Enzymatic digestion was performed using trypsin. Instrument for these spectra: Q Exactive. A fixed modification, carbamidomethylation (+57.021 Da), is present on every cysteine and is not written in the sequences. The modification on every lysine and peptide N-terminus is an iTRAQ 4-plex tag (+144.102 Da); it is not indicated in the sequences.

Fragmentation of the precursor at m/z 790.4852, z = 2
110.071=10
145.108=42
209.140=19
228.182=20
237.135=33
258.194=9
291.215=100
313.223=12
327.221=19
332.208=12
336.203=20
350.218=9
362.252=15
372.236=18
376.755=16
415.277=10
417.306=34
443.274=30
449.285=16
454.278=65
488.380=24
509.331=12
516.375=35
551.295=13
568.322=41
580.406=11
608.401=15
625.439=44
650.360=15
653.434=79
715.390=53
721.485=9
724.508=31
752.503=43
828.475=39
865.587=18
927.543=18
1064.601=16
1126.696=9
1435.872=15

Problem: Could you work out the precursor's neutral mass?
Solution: 1578.956 Da = 2 × (m/z − 1.00728).

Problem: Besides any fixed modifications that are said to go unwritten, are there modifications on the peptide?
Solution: Nope.

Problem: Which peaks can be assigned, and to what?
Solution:
110.07 → H immonium
145.11 → cleaved tag
209.14 → VH-CO internal
237.14 → VH internal
291.22 → y1+
336.20 → VHV internal
350.22 → HVI internal
376.76 → b4++
417.31 → b1+
449.29 → VHVI internal
454.28 → y2+
488.38 → a2+
516.38 → b2+
551.30 → y3-NH3+
568.32 → y3+
625.44 → a3+
653.43 → b3+
715.39 → y4+
724.51 → a4+
752.50 → b4+
828.48 → y5+
865.59 → b5+
927.54 → y6+
1064.60 → y7+
1126.70 → b7+

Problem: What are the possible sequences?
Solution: KVHVIFNYK (99%)

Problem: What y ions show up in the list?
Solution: y1, y2, y3, y4, y5, y6 and y7.

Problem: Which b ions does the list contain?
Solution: b1, b2, b3, b4, b5 and b7.

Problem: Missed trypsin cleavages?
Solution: The missed-cleavage count is 1, with no cut after K1.

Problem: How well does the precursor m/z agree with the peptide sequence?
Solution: Compared with the calculated m/z (790.4879), the error amounts to -3.4 ppm.